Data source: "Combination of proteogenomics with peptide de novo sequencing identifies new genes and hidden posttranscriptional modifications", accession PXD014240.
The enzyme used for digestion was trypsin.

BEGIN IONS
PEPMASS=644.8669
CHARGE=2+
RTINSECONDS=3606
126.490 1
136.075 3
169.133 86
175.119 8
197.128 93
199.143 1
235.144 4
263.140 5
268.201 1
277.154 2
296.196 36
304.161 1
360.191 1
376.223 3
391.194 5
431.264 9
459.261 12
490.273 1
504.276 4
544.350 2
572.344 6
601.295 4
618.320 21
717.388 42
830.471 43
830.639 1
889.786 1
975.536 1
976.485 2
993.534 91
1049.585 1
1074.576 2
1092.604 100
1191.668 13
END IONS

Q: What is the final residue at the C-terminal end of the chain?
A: R (arginine).

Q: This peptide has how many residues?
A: Residues: 11.

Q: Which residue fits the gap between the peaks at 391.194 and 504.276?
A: It works out to 113.082, which fits leucine or isoleucine (L/I) (residue mass 113.084).

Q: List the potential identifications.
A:
#1 PVVYLVNLSER, 99%

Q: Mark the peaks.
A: Y immonium (136.075), a2 (169.133), y1 (175.119), b2 (197.128), internal VV (199.143), internal VY-CO (235.144), internal VY (263.140), a3 (268.201), internal YL (277.154), b3 (296.196), y2 (304.161), internal VYL (376.223), y3 (391.194), a4 (431.264), b4 (459.261), y4 (504.276), a5 (544.350), b5 (572.344), y5-NH3 (601.295), y5 (618.320), y6 (717.388), y7 (830.471), y8 (993.534), y9 (1092.604), y10 (1191.668)